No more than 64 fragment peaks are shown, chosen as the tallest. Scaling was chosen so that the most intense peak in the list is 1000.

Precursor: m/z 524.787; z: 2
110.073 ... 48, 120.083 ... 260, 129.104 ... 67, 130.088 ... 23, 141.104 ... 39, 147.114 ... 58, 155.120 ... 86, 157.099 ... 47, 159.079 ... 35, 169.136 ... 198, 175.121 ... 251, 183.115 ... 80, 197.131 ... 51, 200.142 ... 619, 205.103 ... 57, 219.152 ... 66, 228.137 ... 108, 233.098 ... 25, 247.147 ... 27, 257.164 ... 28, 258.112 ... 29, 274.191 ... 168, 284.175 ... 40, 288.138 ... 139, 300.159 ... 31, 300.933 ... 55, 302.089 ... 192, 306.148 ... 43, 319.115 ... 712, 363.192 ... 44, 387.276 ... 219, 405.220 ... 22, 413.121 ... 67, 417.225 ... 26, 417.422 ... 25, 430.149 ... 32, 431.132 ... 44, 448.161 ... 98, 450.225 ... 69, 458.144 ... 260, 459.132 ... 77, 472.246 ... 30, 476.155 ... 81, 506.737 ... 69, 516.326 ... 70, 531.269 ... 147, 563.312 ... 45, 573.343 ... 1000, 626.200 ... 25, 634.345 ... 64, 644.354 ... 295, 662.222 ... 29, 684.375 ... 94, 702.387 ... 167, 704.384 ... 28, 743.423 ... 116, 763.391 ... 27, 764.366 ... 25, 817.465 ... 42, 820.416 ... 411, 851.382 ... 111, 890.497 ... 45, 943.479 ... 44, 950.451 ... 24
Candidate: GTFVINQNR (very high, 99%)
Modifications: none | Formula: C45H73N15O14 | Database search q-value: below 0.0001
Matched peaks:
mz,ion
644.354,y5
120.083,immonium F
175.121,y1
531.269,y4
288.138,b3-H2O
743.423,y6
890.497,y7
306.148,b3
159.079,b2
417.225,y3
405.220,b4
Probable second peptide in the scan: NIGEALSSEK/2 at m/z 524.27, with y1 147.114, b2 228.137, y3 363.192, y4 450.225, y5 563.312, y6 634.345, y7 763.391, y8 820.416

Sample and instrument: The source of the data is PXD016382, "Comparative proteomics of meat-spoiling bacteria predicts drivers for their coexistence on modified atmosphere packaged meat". Sample details: material: bacterial cells; medium: meat simulation medium; time: exponential growth phase. Enzyme used for proteolysis: trypsin. Spectra were acquired by HCD fragmentation; the instrument was Q Exactive HF-X.